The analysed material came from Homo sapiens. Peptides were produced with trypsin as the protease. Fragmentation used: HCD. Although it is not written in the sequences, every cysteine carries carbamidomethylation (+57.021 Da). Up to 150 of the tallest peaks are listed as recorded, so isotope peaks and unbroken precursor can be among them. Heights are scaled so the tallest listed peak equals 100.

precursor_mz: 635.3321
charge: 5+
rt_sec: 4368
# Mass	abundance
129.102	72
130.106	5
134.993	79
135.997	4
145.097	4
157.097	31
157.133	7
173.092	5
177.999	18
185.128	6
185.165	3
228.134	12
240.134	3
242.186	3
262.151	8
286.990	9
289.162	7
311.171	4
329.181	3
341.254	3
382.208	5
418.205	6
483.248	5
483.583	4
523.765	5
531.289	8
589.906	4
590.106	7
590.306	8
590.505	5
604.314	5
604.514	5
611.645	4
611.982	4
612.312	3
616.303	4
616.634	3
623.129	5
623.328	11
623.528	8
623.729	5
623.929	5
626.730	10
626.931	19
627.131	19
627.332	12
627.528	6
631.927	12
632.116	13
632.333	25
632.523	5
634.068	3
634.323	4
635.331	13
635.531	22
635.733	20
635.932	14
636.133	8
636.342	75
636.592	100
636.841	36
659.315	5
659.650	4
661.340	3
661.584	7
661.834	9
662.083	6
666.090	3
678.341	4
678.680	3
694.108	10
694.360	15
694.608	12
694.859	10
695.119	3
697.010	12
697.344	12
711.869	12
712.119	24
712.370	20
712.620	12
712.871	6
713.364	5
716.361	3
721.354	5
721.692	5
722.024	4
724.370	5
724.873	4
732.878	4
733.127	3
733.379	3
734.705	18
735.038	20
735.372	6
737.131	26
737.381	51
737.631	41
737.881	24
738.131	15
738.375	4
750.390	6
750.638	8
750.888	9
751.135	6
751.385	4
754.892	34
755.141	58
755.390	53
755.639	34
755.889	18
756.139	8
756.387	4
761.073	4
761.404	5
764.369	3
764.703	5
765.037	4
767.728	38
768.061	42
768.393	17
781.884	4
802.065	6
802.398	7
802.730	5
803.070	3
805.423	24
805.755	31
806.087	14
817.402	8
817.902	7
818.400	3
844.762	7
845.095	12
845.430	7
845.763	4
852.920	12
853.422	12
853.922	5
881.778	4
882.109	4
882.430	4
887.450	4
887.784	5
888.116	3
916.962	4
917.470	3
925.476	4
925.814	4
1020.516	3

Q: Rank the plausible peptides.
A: (+43.01)-LATALQKLEEAEKAADESERGMKVIENR
Reliability: almost certain

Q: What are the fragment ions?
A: y2 289.162 | y3 418.205 | y4 531.289 | y12++ 724.370 | y12+++ 483.248 | y13++ 781.884 | y14++ 817.402 | y15++ 852.920 | y16++ 916.962 | y16+++ 611.645 | y18+++ 678.341 | y19+++ 721.354 | y20+++ 764.369 | y21+++ 802.065 | y22+++ 844.762 | y23+++ 887.450 | y26^5 589.906 | b1 157.097 | b2 228.134 | b3 329.181 | b3-H2O 311.171 | b4-H2O 382.208 | a1 129.102 | p-NH3^5 631.927 | p^5 635.331 | int KVI 341.254 | a1 13C 130.106 | y12+++ 13C 483.583 | y26^5 13C 590.106 | y26^5 13C2 590.306 | y26^5 13C3 590.505 | y16+++ 13C 611.982 | y16+++ 13C2 612.312 | p^5 13C 635.531 | p^5 13C2 635.733 | p^5 13C3 635.932 | y18+++ 13C 678.680 | y19+++ 13C 721.692 | y19+++ 13C2 722.024 | y12++ 13C 724.873 | y20+++ 13C 764.703 | y20+++ 13C2 765.037 | y21+++ 13C 802.398 | y21+++ 13C2 802.730 | y21+++ 13C3 803.070 | y14++ 13C 817.902 | y14++ 13C2 818.400 | y22+++ 13C 845.095 | y22+++ 13C2 845.430 | y22+++ 13C3 845.763 | y15++ 13C 853.422 | y15++ 13C2 853.922 | y23+++ 13C 887.784 | y23+++ 13C2 888.116 | y16++ 13C 917.470